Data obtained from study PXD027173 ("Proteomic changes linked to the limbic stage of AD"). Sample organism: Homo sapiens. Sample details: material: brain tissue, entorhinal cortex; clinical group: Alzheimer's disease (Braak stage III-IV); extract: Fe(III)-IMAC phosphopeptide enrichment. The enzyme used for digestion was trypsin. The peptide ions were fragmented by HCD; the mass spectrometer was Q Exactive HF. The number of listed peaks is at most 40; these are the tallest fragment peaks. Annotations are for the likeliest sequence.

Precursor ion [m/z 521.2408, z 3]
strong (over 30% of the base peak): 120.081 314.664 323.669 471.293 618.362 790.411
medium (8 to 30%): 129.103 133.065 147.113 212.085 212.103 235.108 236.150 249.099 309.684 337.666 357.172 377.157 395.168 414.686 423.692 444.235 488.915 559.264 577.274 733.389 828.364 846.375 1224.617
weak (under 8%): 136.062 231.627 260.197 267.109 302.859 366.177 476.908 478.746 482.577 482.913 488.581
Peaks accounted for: 147.113 = y1, 260.197 = y2, 471.293 = y4, 236.150 = y4++, 618.362 = y5, 309.684 = y5++, 733.389 = y6, 790.411 = y7, 444.235 = y8++, 267.109 = b2, 395.168 = b3, 129.103 = y1-H2O, 478.746 = y9-H3PO4++, 249.099 = b2-H2O, 377.157 = b3-H2O, 577.274 = b5-H3PO4, 337.666 = b6-H3PO4++, 366.177 = b7-H3PO4++, 846.375 = b8-H3PO4, 423.692 = b8-H3PO4++, 488.581 = precursor-H3PO4+++, 212.103 = internal PN, 120.081 = immonium F, 488.915 = precursor-H3PO4+++ 13C
Top candidate: EHQIS[Phospho]PGDFPNLK - confident
PTMs: phosphorylation on S5
Mass error: +2.0 ppm
Matched intensity: 59%
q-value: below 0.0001
Taxon: Homo sapiens
Observed mass: 1560.701 Da
Residues whose order the peaks leave open: E1-H2, I4-S5, P10-N11